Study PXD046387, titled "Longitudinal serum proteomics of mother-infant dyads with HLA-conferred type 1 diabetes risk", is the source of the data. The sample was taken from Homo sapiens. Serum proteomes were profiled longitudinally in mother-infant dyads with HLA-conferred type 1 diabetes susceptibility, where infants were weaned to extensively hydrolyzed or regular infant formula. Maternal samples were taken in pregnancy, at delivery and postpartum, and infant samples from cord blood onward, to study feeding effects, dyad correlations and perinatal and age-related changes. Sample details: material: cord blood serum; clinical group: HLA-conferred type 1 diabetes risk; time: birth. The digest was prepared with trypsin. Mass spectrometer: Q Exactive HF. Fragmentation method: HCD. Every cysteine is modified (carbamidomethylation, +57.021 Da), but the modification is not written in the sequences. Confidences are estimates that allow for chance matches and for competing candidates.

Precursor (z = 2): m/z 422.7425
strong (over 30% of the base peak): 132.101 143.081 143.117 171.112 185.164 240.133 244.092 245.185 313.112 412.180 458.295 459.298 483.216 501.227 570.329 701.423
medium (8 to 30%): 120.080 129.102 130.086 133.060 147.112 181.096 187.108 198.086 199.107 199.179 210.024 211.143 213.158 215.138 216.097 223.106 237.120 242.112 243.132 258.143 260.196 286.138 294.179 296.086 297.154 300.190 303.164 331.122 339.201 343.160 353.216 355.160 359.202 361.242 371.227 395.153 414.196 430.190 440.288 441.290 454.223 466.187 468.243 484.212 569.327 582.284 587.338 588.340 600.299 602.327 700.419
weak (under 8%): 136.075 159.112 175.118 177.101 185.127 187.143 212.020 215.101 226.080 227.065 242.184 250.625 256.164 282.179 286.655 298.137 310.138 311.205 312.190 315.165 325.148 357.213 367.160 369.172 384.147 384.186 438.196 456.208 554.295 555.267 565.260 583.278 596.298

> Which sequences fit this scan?
* AVDQSVLL, probability 98%

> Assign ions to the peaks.
132.101 = y1; 143.117 = a2; 171.112 = b2; 245.185 = y2; 258.143 = a3; 282.179 = int(SVL-18); 286.138 = b3; 297.154 = int(QSV-18); 300.190 = int(SVL); 313.112 = int(DQS-18); 315.165 = int(QSV); 331.122 = int(DQS); 343.160 = int(VDQ); 414.196 = b4; 430.190 = int(VDQS); 483.216 = b5-18; 501.227 = b5; 582.284 = b6-18; 600.299 = b6

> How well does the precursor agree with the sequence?
Theoretical m/z = 422.7424, thus error = +0.3 ppm.

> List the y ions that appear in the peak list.
y1 and y2.

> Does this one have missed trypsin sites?
The peptide contains none.

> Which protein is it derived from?
Pregnancy zone protein (PZP, P20742), residues 595 to 602 (shared; other genes: 2).